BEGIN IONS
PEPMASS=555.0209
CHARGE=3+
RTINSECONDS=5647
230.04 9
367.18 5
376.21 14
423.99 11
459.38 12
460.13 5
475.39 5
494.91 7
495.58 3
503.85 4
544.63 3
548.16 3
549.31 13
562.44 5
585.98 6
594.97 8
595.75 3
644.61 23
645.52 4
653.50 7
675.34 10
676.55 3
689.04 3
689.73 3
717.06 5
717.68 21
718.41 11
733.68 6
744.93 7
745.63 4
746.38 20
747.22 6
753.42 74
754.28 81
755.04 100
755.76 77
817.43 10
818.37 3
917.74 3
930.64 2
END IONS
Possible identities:
1) [TMT6plex]-GGMSLAALK[TMT6plex]K[TMT6plex]	confident
Elemental formula: C66[13C]12H138N15[15N]3O18S
Monoisotopic mass: 1662.0471 Da
Explained intensity: 27%
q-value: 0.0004
Neutral mass: 1662.041 Da
Stretches of unproven order: G2-M3, S4-L5
Matched peaks: y1 376.21, y3(2+) 423.99, y4(2+) 459.38, y5(2+) 494.91, precursor-18(3+) 549.31, y7-18(2+) 585.98, y7(2+) 594.97, b9(2+) 644.61, b5 675.34, y9(2+) 689.04, a6 718.41, b6 746.38, b6 isotope 747.22, b7 817.43, b7 isotope 818.37, y4 917.74, b8 930.64

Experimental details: The sample analysed here came from Sparus aurata. Protein digestion was performed with trypsin. The data were collected using CID fragmentation. Fragment m/z values are accurate only to about 0.5.